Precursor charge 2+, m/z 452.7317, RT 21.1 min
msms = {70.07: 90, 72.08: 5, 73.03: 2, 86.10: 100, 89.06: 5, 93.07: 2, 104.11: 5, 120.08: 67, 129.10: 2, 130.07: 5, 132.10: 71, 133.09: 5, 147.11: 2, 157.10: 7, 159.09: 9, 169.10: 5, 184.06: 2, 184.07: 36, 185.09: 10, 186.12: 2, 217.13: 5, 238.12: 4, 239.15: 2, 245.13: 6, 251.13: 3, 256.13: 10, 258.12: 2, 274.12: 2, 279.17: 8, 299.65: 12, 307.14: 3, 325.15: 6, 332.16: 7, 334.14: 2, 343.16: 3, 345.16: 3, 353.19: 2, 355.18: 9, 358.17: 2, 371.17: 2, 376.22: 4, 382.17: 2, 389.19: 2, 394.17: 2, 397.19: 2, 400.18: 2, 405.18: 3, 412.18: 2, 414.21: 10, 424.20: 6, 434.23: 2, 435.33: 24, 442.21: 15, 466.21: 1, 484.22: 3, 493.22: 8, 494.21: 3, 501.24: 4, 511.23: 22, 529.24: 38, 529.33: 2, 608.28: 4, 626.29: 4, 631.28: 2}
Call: SPAWSPFL
Probability correct: 99%
Modifications: none; Chemical formula: C45H61N9O11; Calculated monoisotopic mass: 903.4491 Da; Error: -0.2 ppm; Observed mass: 903.449 Da; Order not shown by the fragments: S1-P2
Peaks accounted for: {"70.07": "imm(P)", "86.10": "imm(L/I)", "120.08": "imm(F)", "132.10": "y1", "157.10": "a2", "159.09": "imm(W)", "169.10": "int PA", "185.09": "b2", "217.13": "int PF-CO", "238.12": "b3-H2O", "245.13": "int PF", "256.13": "b3", "274.12": "int WS", "279.17": "y2", "332.16": "int SPF", "345.16": "int AWS", "355.18": "int PAW", "376.22": "y3", "414.21": "a4", "424.20": "b4-H2O", "442.21": "b4", "501.24": "a5", "511.23": "b5-H2O", "529.24": "b5", "608.28": "b6-H2O", "626.29": "b6"}

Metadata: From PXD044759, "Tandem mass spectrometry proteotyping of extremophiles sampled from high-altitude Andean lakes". Experimental condition: organism: unclassified Chromatiaceae bacterium; strain: isolate SS13; material: cells. Enzyme used for proteolysis: trypsin. The measurements were made on Q Exactive HF.